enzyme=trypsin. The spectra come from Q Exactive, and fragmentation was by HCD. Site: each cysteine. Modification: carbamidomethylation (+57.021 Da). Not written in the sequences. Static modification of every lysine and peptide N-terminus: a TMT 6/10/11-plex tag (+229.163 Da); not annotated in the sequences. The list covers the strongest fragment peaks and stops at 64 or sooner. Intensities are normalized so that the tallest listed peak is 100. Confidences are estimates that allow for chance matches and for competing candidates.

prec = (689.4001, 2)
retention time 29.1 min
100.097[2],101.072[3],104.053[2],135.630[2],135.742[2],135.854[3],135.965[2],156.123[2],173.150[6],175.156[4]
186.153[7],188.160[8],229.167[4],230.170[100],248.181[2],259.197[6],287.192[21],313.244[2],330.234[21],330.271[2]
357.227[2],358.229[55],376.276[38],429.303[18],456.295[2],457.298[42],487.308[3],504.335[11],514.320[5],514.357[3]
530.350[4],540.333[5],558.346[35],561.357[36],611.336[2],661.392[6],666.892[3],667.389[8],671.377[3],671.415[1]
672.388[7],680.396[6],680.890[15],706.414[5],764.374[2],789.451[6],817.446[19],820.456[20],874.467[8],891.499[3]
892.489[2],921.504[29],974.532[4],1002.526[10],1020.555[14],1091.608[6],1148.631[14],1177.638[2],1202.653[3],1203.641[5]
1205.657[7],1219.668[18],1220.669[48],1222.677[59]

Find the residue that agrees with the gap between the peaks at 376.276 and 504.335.
Gap of 128.059 observed, consistent with residue mass 128.059 for glutamine (Q).

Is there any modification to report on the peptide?
No modification to report.

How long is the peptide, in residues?
The peptide has 9 residues.

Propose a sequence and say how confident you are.
GAVTMQGQK
Confidence: near certain

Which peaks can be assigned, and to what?
101.07: imm(Q), 104.05: imm(M), 230.17: whole tag, 259.20: a_1, 287.19: b_1, 330.23: a_2, 358.23: b_2, 376.28: y_1, 429.30: a_3, 457.30: b_3, 487.31: y_2-17, 504.34: y_2, 530.35: a_4, 540.33: b_4-18, 558.35: b_4, 561.36: y_3, 671.38: b_5-18, 672.39: y_4-17, 680.40: precursor-18^2, 680.89: precursor-17^2, 789.45: a_6, 817.45: b_6, 820.46: y_5, 874.47: b_7, 921.50: y_6, 974.53: a_8, 1002.53: b_8, 1091.61: y_8

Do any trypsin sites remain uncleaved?
No, none.

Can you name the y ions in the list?
y1, y2, y3, y5, y6 and y8.

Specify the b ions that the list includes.
b1, b2, b3, b4, b6, b7 and b8.

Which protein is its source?
Alpha-2-macroglobulin-like (LOC106097386, A0A669BTA8), residues 502 to 510; number of other genes with the same peptide: 2.